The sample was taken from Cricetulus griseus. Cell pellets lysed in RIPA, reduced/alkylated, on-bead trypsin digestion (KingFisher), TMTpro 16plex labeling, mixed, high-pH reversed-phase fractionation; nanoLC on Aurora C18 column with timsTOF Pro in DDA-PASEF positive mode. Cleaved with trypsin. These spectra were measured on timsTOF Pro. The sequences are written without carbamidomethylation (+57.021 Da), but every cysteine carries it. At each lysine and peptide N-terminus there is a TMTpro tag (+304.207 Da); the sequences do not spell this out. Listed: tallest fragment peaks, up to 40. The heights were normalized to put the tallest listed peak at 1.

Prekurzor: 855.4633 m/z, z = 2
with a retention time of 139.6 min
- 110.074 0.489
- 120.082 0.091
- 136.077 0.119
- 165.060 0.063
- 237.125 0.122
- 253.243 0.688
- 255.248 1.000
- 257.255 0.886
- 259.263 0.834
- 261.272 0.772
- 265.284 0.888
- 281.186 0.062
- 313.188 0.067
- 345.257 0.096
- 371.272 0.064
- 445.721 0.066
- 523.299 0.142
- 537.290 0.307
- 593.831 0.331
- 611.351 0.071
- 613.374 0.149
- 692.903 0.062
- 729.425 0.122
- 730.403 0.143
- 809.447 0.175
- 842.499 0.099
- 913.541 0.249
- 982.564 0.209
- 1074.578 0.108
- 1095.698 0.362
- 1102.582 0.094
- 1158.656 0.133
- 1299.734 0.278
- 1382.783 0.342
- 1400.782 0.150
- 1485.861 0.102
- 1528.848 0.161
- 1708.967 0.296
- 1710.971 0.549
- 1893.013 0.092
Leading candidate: TVHSLACLLTQY
Confidence: 0.99
Molecular formula: C70[13C]7H125N17[15N]2O22S
Mass error: -1.3 ppm
Share of listed intensity explained: 24%
Cleavages seen: 8 of 11
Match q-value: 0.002
Precursor neutral mass: 1708.912 Da
Termini: one end was not made by the enzyme
Order not shown by the fragments: T1-S4
Marked peaks:
- 110.074 0.489 "immonium H"
- 120.082 0.091 "unknown"
- 136.077 0.119 "immonium Y"
- 165.060 0.063 "unknown"
- 237.125 0.122 "unknown"
- 253.243 0.688 "unknown"
- 255.248 1.000 "unknown"
- 257.255 0.886 "unknown"
- 259.263 0.834 "unknown"
- 261.272 0.772 "unknown"
- 265.284 0.888 "unknown"
- 281.186 0.062 "unknown"
- 313.188 0.067 "unknown"
- 345.257 0.096 "unknown"
- 371.272 0.064 "unknown"
- 445.721 0.066 "unknown"
- 523.299 0.142 "unknown"
- 537.290 0.307 "b7++"
- 593.831 0.331 "b8++"
- 611.351 0.071 "unknown"
- 613.374 0.149 "unknown"
- 692.903 0.062 "unknown"
- 729.425 0.122 "b4"
- 730.403 0.143 "unknown"
- 809.447 0.175 "unknown"
- 842.499 0.099 "b5"
- 913.541 0.249 "b6"
- 982.564 0.209 "unknown"
- 1074.578 0.108 "unknown"
- 1095.698 0.362 "unknown"
- 1102.582 0.094 "unknown"
- 1158.656 0.133 "unknown"
- 1299.734 0.278 "b9"
- 1382.783 0.342 "b10-H2O"
- 1400.782 0.150 "b10"
- 1485.861 0.102 "unknown"
- 1528.848 0.161 "b11"
- 1708.967 0.296 "unknown"
- 1710.971 0.549 "unknown"
- 1893.013 0.092 "unknown"